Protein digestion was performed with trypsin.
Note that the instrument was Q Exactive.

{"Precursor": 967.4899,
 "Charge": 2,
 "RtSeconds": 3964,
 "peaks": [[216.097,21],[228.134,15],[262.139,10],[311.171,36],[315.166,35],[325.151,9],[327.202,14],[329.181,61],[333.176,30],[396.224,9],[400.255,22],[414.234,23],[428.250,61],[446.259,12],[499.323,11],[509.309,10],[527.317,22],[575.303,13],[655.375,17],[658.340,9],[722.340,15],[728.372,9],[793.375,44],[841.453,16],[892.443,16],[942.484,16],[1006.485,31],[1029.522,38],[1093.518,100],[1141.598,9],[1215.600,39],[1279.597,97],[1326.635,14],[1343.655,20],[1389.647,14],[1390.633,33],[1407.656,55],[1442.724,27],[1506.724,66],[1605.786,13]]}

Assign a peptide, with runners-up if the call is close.
ISQVVQWSNVAM[Oxidation]EIADK
Estimated probability: 0.99

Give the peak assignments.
{"216.097": "int SQ", "228.134": "int QV", "262.139": "y2", "311.171": "b3-H2O", "315.166": "y3-H2O", "327.202": "int QVV", "329.181": "b3", "333.176": "y3", "400.255": "a4", "414.234": "int SQVV", "428.250": "b4", "446.259": "y4", "499.323": "a5", "509.309": "b5-H2O", "527.317": "b5", "575.303": "y5", "655.375": "b6", "658.340": "y6-CH4SO", "722.340": "y6", "793.375": "y7", "841.453": "b7", "892.443": "y8", "942.484": "y9-CH4SO", "1006.485": "y9", "1029.522": "y10-CH4SO", "1093.518": "y10", "1141.598": "b10", "1215.600": "y11-CH4SO", "1279.597": "y11", "1343.655": "y12-CH4SO", "1389.647": "y12-H2O", "1390.633": "y12-NH3", "1407.656": "y12", "1442.724": "y13-CH4SO", "1506.724": "y13", "1605.786": "y14"}

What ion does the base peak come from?
m/z 1093.518 is due to y10, that is, the last 10 residues (SNVAMEIADK), charge 1+.

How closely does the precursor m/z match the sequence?
With a calculated m/z of 967.4880, the error comes to +1.9 ppm.

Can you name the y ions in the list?
y2, y3, y4, y5, y6, y7, y8, y9, y10, y11, y12, y13 and y14.